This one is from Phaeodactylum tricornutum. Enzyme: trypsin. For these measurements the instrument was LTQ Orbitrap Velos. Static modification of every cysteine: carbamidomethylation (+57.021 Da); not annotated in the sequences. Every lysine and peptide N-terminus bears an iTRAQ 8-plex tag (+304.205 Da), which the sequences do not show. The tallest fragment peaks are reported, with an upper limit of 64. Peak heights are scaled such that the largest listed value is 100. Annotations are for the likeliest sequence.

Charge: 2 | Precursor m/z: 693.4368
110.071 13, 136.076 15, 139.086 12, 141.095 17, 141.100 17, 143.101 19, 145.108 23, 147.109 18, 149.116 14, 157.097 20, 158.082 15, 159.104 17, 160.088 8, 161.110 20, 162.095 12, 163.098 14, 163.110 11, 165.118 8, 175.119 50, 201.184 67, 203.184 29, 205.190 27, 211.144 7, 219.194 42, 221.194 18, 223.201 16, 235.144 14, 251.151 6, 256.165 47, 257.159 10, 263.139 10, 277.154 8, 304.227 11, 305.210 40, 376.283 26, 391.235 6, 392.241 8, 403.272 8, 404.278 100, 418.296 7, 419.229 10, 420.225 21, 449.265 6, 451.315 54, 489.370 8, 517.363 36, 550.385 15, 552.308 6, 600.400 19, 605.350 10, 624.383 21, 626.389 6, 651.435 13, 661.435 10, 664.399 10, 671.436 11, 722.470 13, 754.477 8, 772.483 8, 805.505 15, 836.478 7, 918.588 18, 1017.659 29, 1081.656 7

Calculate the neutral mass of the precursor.
By the relation M = (m/z − 1.00728) × 2, M is 1384.859 Da.

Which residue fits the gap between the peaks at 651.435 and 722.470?
gap=71.035; residue=alanine (A); residue mass=71.037

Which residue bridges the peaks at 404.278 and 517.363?
Here the gap is 113.085, a match for leucine or isoleucine (L/I) with its residue mass of 113.084.

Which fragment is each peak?
451.32 (y1 +K), 550.39 (y2 +V), 651.44 (y3 +T), 722.47 (y4 +A), 404.28 (b1 +V), 517.36 (b2 +L), 664.40 (b3 +M[Oxidation]), 836.48 (b5 +AT), 805.51 (y5-CH4SO), 918.59 (y6-CH4SO), 600.40 (b3-CH4SO), 671.44 (b4-CH4SO), 772.48 (b5-CH4SO), 376.28 (a1), 489.37 (a2), 661.44 (precursor-CH4SO^2), 305.21 (cleaved tag)

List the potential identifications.
1. VLM[Oxidation]ATVK (0.99)

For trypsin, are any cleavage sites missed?
Zero missed sites.

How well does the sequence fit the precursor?
Expected m/z 693.4359; deviation +1.2 ppm.

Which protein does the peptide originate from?
Methionine synthase (PTTT1_LOCUS31673, A0A8J9X531), residues 125 to 131.